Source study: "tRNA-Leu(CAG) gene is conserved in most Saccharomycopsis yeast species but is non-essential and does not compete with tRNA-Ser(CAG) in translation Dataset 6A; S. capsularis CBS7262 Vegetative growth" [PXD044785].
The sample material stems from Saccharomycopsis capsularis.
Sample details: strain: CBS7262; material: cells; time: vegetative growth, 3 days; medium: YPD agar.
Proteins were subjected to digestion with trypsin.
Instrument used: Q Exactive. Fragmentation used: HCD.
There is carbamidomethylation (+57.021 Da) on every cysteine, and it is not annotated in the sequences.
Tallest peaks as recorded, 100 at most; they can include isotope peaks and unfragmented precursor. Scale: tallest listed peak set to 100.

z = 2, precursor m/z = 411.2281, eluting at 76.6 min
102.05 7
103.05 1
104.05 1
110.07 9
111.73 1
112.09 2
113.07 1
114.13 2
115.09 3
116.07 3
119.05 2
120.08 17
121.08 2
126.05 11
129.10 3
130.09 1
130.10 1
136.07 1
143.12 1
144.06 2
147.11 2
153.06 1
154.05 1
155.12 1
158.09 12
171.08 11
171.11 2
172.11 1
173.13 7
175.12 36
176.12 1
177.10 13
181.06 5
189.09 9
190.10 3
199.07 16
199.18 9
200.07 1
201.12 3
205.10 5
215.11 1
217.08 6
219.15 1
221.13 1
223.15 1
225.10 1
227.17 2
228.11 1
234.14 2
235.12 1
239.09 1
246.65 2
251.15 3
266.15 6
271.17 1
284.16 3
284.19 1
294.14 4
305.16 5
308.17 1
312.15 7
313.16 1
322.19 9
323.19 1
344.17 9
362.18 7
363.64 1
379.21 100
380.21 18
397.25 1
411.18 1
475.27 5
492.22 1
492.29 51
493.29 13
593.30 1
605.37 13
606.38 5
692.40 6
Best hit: ESLLGFR
Certainty: 99%
PTMs: none; Formula: C37H60N10O11; Monoisotopic mass: 820.4443 Da; Precursor mass error: -3.2 ppm; Matched intensity: 78%; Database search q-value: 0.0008; Observed mass: 820.442 Da
Ion assignments: 102.05: a1; 112.09: imm R-NH3; 120.08: imm F; 121.08: imm F 13C; 143.12: int. LG-CO; 158.09: y1-NH3; 171.11: int. LG; 173.13: int. SL-CO; 175.12: y1; 176.12: y1 13C; 177.10: int. GF-CO; 189.09: a2; 199.07: b2-H2O; 199.18: int. LL-CO; 200.07: b2-H2O 13C; 201.12: int. SL; 205.10: int. GF; 217.08: b2; 227.17: int. LL; 246.65: y4(2+); 284.19: int. LLG; 305.16: y2-NH3; 312.15: b3-H2O; 313.16: b3-H2O 13C; 322.19: y2; 323.19: y2 13C; 362.18: y3-NH3; 379.21: y3; 380.21: y3 13C; 475.27: y4-NH3; 492.29: y4; 493.29: y4 13C; 605.37: y5; 606.38: y5 13C; 692.40: y6